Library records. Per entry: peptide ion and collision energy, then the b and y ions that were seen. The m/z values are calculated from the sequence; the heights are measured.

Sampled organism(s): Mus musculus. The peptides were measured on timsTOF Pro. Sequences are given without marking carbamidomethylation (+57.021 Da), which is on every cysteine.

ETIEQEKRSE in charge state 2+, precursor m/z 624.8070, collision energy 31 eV
(344.182 564) [b3] (391.194 714) [y3] (473.224 720) [b4] (519.289 895) [y4]
(601.283 311) [b5] (648.331 999) [y5] (730.325 590) [b6] (776.390 915) [y6]
(858.420 357) [b7] (905.432 967) [y7] (1018.516 350) [y8]

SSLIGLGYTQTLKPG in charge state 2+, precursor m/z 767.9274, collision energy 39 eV
(401.239 999) [b4] (458.261 545) [b5] (515.319 895) [y5] (571.345 610) [b6]
(628.366 623) [b7] (643.377 999) [y6] (744.425 532) [y7] (791.430 675) [b8]
(907.488 597) [y8] (964.510 519) [y9] (1077.594 610) [y10]

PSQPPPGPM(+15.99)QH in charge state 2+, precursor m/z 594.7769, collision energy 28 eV
(313.151 623) [b3] (410.203 89) [b4] (507.256 524) [b5] (585.245 188) [y5]
(604.309 326) [b6] (682.298 950) [y6] (779.350 386) [y7] (876.403 999) [y8]
(1033.477 633) [b10]

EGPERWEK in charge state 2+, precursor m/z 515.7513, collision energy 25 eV
(413.167 946) [b4] (462.235 786) [y3] (569.268 719) [b5] (618.336 546) [y4]
(747.378 813) [y5] (755.347 679) [b6] (844.431 759) [y6] (884.390 999) [b7]
(901.453 813) [y7]

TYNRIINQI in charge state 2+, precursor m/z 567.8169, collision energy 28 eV
(374.203 285) [y3] (487.287 176) [y4] (535.262 380) [b4] (648.346 619) [b5]
(756.473 157) [y6] (761.430 999) [b6] (870.516 252) [y7] (875.473 495) [b7]
(1003.532 243) [b8] (1033.579 243) [y8]

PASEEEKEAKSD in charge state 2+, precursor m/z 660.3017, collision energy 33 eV
(420.209 278) [y4] (514.214 513) [b5] (771.352 736) [b7] (806.389 652) [y7]
(935.432 999) [y8] (971.432 694) [b9]

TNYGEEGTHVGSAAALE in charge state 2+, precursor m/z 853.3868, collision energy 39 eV
(332.182 741) [y3] (379.161 628) [b3] (436.183 870) [b4] (565.225 451) [b5]
(618.309 999) [y7] (694.268 677) [b6] (751.289 306) [b7] (852.337 709) [b8]
(854.437 806) [y9] (955.484 338) [y10] (989.396 161) [b9] (1012.506 854) [y11]
(1088.464 902) [b10]